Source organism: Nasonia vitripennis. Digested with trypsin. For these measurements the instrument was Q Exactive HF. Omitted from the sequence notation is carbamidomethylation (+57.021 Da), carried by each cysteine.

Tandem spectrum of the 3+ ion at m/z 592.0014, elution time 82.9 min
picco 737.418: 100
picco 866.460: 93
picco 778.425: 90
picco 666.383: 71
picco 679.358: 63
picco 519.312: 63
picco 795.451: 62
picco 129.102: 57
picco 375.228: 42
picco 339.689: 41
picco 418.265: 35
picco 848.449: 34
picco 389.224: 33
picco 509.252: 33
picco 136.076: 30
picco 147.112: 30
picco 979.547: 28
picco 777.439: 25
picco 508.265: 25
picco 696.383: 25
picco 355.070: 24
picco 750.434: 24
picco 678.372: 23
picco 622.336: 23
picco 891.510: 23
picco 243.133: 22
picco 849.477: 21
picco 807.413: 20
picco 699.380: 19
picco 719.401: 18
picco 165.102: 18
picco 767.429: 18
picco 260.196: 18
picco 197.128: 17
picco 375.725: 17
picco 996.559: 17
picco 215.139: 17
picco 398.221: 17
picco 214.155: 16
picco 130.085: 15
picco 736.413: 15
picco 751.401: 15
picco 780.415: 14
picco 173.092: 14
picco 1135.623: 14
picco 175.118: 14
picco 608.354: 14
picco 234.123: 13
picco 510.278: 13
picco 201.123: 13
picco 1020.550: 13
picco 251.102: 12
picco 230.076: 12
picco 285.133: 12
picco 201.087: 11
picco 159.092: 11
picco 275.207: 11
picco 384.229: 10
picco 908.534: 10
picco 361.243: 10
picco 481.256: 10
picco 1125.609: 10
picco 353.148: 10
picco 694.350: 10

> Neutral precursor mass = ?
That works out to 1772.982 Da: (m/z − 1.00728) × 3.

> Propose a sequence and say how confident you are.
QLFHLGVIEAFTGTLK
Estimated confidence: 99%

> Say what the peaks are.
737.418: y7, 866.460: y8, 778.425: b7-NH3, 666.383: y6, 679.358: b6-NH3, 519.312: y5, 795.451: b7, 129.102: y1-H2O, 339.689: b6-H2O++, 418.265: y4, 848.449: y8-H2O, 509.252: b4-NH3, 147.112: y1, 979.547: y9, 777.439: b7-H2O, 508.265: b4-H2O, 696.383: b6, 678.372: b6-H2O, 622.336: b5-NH3, 891.510: b8-NH3, 243.133: IE internal, 719.401: y7-H2O, 260.196: y2, 197.128: TL-H2O internal, 215.139: TL internal, 398.221: LFH internal, 214.155: a2, 130.085: y1-NH3, 173.092: EA-CO internal, 1135.623: y11, 201.123: y4-NH3++, 1020.550: b9-NH3, 285.133: FH internal, 201.087: EA internal, 908.534: b8, 361.243: y3
Likely also present: FQDNFEFLQWFKK [z=3] - 275.207: y2, 608.354: y4, 736.413: y5, 996.559: y7, 1125.609: y8